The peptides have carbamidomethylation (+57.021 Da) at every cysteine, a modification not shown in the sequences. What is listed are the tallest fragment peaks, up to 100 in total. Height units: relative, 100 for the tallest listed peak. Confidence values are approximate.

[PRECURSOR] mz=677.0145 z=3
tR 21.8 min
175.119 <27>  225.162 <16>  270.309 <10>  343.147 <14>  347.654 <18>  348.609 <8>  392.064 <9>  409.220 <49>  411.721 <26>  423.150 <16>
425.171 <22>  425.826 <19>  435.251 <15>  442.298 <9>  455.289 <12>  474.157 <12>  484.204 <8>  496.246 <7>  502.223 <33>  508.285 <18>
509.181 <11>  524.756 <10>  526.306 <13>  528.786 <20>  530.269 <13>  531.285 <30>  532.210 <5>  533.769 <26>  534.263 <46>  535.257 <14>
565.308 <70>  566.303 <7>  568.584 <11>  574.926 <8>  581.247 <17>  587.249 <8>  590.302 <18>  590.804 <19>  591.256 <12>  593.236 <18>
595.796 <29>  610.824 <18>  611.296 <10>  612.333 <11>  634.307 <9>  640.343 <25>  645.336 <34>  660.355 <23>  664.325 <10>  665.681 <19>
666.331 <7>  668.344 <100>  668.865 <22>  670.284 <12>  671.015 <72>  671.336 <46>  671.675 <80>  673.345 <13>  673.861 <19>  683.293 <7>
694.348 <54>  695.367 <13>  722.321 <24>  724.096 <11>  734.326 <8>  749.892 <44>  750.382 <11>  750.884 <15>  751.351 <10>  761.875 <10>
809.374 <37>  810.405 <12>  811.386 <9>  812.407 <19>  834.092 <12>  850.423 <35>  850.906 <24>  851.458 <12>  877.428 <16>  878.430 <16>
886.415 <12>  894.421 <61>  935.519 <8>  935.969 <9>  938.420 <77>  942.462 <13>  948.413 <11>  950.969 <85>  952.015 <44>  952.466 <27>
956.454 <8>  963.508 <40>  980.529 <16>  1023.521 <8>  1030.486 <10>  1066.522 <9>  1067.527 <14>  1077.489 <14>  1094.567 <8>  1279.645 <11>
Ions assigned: 175.119 (y1), 225.162 (b2-NH3), 409.220 (y3), 423.150 (internal SDYG), 508.285 (y4), 524.756 (y9-H2O^2+), 531.285 (b5), 533.769 (y9^2+), 565.308 (y5), 590.302 (y10^2+), 590.804 (y10^2+ iso1), 610.824 (b11^2+), 668.344 (b12^2+), 671.015 (precursor-H2O^3+), 671.336 (precursor-NH3^3+), 671.675 (precursor-NH3^3+ iso1), 694.348 (b6), 734.326 (b7-NH3), 749.892 (y13^2+), 751.351 (b7), 809.374 (y7), 850.423 (b8), 850.906 (y15^2+), 894.421 (y16^2+), 935.519 (a9), 938.420 (y8), 942.462 (y17-NH3^2+), 950.969 (y17^2+), 963.508 (b9), 1066.522 (y9)
Match: KLSSDYGVLKEDEGVAYR
Probability: 99%
Molecular formula: C89H141N23O31
Theoretical neutral mass: 2028.0164 Da
Intensity explained: 52%
Bond coverage: 15 of 17
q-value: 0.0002
Residues the ladder does not order: S4-D5, A16-Y17

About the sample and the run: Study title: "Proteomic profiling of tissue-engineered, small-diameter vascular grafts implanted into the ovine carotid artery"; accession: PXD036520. Organism of origin: Ovis aries. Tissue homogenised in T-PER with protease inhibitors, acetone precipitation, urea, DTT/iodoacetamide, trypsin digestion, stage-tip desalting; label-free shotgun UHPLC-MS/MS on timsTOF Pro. Digestion enzyme: trypsin. For these measurements the instrument was timsTOF Pro.